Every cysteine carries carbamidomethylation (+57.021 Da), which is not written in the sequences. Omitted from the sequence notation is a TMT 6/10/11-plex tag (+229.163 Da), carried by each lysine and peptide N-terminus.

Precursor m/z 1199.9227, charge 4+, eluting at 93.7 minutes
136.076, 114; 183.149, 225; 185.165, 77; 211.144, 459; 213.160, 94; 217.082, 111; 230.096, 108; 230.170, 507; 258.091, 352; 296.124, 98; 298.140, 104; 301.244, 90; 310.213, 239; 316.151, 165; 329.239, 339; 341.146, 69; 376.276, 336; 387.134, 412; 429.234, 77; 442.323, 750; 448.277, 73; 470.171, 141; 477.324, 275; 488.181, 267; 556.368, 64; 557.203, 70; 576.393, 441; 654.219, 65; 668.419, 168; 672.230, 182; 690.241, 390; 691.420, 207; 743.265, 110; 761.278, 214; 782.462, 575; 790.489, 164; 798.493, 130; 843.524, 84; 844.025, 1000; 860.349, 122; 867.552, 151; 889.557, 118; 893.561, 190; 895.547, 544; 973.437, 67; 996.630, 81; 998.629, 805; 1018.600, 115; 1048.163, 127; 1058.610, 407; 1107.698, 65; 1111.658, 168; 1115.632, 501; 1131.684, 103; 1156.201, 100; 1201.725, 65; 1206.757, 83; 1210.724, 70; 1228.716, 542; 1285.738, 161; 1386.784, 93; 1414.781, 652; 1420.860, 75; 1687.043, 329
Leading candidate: VLPENIYGIGEPCETSDAVLVSEVPLVPTKLEVVDVTK - 99%
Mods: only the fixed ones
Calculated mass: 4795.6429 Da
Mass error: +3.9 ppm
Bonds covered: 23 of 37
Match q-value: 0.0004
Protein: Titin (Ttn, A2ASS6)
Protein positions: 31400-31437
Neutral mass: 4795.662 Da
Interpreted peaks:
136.076  immonium Y
183.149  LP-28 internal
185.165  VL-28 internal
211.144  LP internal
213.160  VL internal
217.082  SE internal
230.096  PC-28 internal
230.170  tag ion
258.091  PC internal
298.140  VSE-18 internal
301.244  a1
310.213  VPL internal
316.151  VSE internal
329.239  b1
341.146  PEN internal
376.276  y1
387.134  EPC internal
429.234  LVSE internal
442.323  b2
477.324  y2
488.181  PCET internal
556.368  PTK internal
576.393  y3
668.419  b4
690.241  PCETSD internal
691.420  y4
782.462  b5
790.489  y5
798.493  PTKLE internal
844.025  y11(2+)
867.552  a6
889.557  y6
893.561  y12(2+)
895.547  b6
998.629  y14(2+)
1018.600  y7
1048.163  y15(2+)
1058.610  b7
1115.632  b8
1131.684  y8
1156.201  y17(2+)
1228.716  b9
1285.738  b10
1386.784  a11
1414.781  b11
1687.043  y11

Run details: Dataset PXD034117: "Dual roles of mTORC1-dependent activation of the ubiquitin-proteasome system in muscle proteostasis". Organism of origin: Mus musculus. Proteolysis: trypsin. Spectrometer: Q Exactive HF.